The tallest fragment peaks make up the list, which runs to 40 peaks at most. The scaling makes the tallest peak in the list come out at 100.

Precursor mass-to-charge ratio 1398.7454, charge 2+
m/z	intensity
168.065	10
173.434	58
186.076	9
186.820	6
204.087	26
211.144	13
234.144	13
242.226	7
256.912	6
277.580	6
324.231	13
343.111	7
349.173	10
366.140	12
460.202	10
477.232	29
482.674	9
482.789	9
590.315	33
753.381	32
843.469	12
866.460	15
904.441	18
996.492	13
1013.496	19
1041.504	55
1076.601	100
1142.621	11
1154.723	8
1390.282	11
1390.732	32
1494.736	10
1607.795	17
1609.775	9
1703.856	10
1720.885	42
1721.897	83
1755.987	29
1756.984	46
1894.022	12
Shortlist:
* VVSLDENFHPLNELIPLLYIQDSK (0.90)
Mods: none; Molecular formula: C129H202N30O39; Calculated mass: 2795.4745 Da; Share of listed intensity explained: 69%; Backbone bonds with an ion: 11 of 23; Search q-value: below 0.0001; Organism: Mus musculus; Neutral mass: 2795.476 Da
Ion assignments: int(PL) at 211.144 | y2 at 234.144 | int(LIP) at 324.231 | y3 at 349.173 | y4-NH3 at 460.202 | y4 at 477.232 | y5 at 590.315 | y6 at 753.381 | y7 at 866.460 | b8 at 904.441 | a9 at 1013.496 | b9 at 1041.504 | y9 at 1076.601 | b13 at 1494.736 | b14 at 1607.795 | b15-NH3 at 1703.856 | b15 at 1720.885 | b15+i at 1721.897 | y15 at 1755.987 | y15+i at 1756.984

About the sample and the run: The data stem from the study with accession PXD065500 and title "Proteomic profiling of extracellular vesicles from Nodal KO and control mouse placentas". The sample analysed here came from Mus musculus. Recorded for this sample: material: placental extracellular vesicles; time: embryonic day 10.5; extract: size exclusion chromatography EVs, gel band. Enzyme: trypsin. What were the spectra measured on? Orbitrap Fusion.